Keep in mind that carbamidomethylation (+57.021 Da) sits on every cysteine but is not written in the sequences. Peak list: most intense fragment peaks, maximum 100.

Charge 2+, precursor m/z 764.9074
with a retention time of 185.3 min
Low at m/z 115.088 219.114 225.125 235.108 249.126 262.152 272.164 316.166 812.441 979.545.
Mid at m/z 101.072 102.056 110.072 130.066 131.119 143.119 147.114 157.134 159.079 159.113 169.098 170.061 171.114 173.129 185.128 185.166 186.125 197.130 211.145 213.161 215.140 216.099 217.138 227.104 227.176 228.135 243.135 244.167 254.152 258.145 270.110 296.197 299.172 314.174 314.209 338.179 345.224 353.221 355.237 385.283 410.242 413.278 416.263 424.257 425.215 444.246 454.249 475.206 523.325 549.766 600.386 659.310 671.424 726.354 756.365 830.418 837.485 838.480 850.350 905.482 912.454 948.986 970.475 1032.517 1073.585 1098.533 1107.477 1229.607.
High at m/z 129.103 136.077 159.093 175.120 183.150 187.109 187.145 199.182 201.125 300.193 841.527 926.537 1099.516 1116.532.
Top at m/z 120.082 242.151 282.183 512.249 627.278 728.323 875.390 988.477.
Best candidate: VSIIQLFTN[Deamidated]SSYR (0.99)
Mods: deamidation on N9
Formula: C69H109N17O22
Protein: Solute carrier family 2, facilitated glucose transporter member 2 (SLC2A2, P11168)
Location: 289-301
Residues whose order the peaks leave open: V1-S2
Annotation:
282.183 → b_3-H2O
875.390 → y_7
512.249 → y_4
988.477 → y_8
728.323 → y_6
120.082 → imm F
242.151 → int(IQ)
627.278 → y_5
1116.532 → y_9
175.120 → y_1
136.077 → imm Y
300.193 → b_3
1099.516 → y_9-NH3
187.109 → b_2
201.125 → int(SI)
199.182 → int(II-CO)
173.129 → int(SI-CO)
1229.607 → y_10
355.237 → int(IIQ)
413.278 → b_4
101.072 → imm Q
385.283 → a_4
1098.533 → y_9-H2O
549.766 → y_9-H2O^2+
296.197 → int(SII-H2O)
425.215 → y_3
169.098 → b_2-H2O
227.176 → int(II)
159.113 → a_2
970.475 → y_8-H2O
314.209 → int(SII)
523.325 → b_5-H2O
338.179 → y_2
249.126 → int(FT)

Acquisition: The biological source of the sample is Homo sapiens. Experimental condition: method: Q Exactive, LC-MS/MS. For digestion, trypsin was used. The fragmentation method was HCD.